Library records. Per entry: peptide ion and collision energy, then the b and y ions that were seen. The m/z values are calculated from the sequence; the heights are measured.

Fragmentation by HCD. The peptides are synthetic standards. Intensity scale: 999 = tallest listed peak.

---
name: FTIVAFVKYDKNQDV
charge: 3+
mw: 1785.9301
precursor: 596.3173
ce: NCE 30
productMz: [118.086,233.113,249.123,361.172,362.207,461.276,475.215,505.251,532.313,554.785,603.310,628.320,663.838,713.372,718.337,769.914,820.438,881.400,1009.495,1108.563,1255.632,1326.669,1425.737]
intensity: [50,40,589,60,50,30,60,110,40,80,90,200,699,789,110,999,450,310,290,140,70,90,20]
annotation: ["y1","y2","b2","y3","b3","b4","y4","y8^2","b5","y9^2","y5","y10^2","y11^2","y12^2","y6","y13^2","y14^2","y7","y8","y9","y10","y11","y12"]

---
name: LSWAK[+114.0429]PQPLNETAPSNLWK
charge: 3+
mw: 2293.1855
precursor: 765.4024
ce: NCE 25
productMz: [147.113,201.123,333.192,372.706,387.203,458.240,463.248,511.775,560.319,568.317,580.291,625.338,647.351,685.359,689.859,700.378,740.383,744.404,775.902,797.915,815.441,916.489,918.984,925.489,954.502,1022.542,1045.531,1047.542,1091.058,1135.626,1159.574,1272.658,1369.711,1594.822]
intensity: [60,140,70,170,90,140,40,40,30,140,50,50,30,559,90,649,110,859,40,999,330,480,370,290,210,40,230,250,130,80,480,40,150,80]
annotation: ["y1","b2","y2","y6^2","b3","b4","b7^2","b8^2","y4","b9^2","y10^2","b10^2","y5","y12^2","b11^2","b5","b12^2","y6","b13^2","y14^2","y7","y8","y15^2","b7","y16^2","b8","y9","y17^2","y18^2","b9","y10","y11","y12","y14"]

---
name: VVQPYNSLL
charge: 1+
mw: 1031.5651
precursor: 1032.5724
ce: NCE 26
productMz: [199.144,327.203,424.255,446.261,587.319,609.324,701.362,706.377,788.394,834.436,901.478]
intensity: [20,100,20,20,50,10,80,999,120,170,140]
annotation: ["b2","b3","b4","y4","b5","y5","b6","y6","b7","y7","b8"]

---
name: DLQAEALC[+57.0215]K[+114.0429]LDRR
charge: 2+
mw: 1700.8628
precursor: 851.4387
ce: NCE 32
productMz: [175.119,229.118,331.220,357.177,428.214,557.257,573.314,628.294,737.383,793.925,1256.630,1371.657]
intensity: [280,100,639,160,140,80,330,120,130,999,70,180]
annotation: ["y1","b2","y2","b3","b4","b5","y8^2","b6","y11^2","y12^2","b10","b11"]